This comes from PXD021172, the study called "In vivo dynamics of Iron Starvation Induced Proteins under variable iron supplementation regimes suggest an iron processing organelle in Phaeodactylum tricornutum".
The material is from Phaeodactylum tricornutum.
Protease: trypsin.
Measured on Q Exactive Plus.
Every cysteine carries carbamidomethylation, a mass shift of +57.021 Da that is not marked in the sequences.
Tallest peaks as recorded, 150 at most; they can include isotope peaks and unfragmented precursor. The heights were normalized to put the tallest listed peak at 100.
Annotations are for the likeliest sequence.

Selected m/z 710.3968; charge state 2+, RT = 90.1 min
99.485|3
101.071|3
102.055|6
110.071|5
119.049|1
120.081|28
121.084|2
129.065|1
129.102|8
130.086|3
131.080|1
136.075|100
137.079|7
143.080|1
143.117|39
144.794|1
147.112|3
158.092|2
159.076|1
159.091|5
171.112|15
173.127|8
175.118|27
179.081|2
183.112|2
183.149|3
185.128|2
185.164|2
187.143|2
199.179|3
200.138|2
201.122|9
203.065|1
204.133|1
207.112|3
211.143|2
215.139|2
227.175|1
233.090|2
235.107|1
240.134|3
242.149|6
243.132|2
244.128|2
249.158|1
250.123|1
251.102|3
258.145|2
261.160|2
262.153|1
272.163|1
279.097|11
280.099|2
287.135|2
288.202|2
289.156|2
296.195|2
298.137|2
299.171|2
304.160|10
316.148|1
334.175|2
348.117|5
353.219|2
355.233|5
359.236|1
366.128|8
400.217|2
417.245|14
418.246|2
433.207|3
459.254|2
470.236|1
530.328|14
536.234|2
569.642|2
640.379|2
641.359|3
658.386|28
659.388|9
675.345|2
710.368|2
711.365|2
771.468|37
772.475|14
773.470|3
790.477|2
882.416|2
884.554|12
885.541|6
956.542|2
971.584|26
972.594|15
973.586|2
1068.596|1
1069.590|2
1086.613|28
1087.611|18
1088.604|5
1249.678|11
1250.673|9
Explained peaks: y1 at 175.118, y2 at 304.160, y3 at 417.245, y4 at 530.328, y5 at 658.386, y6 at 771.468, y7 at 884.554, y8 at 971.584, y9 at 1086.613, y10 at 1249.678, b2 at 171.112, b3 at 334.175, b5 at 536.234, y1-NH3 at 158.092, y2-NH3 at 287.135, y3-NH3 at 400.217, y5-H2O at 640.379, y5-NH3 at 641.359, y9-H2O at 1068.596, y9-NH3 at 1069.590, a2 at 143.117, SL-CO internal at 173.127, SL-H2O internal at 183.112, LL-CO internal at 199.179, SL internal at 201.122, DS internal at 203.065, LE-CO internal at 215.139, LL internal at 227.175, LQ internal at 242.149, LE internal at 243.132, YD-CO internal at 251.102, YD internal at 279.097, DSL-H2O internal at 298.137, DSL internal at 316.148, YDS-H2O internal at 348.117, LLQ internal at 355.233, YDS internal at 366.128, imm. Q at 101.071, imm. E at 102.055, imm. Y at 136.075, imm. Y 13C at 137.079, YD internal 13C at 280.099, y3 13C at 418.246, y5 13C at 659.388, y6 13C at 772.475, y8 13C at 972.594, y9 13C at 1087.611, y10 13C at 1250.673
Top candidate: GLYDSLLQILER
P(correct): 99%
Chemical formula: C64H106N16O20
Precursor error: +1.5 ppm
Share of listed intensity explained: 79%
Bond coverage: 10 of 11
Species: Phaeodactylum tricornutum
Measured neutral mass: 1418.779 Da
Order not fixed by the main ion series: G1-L2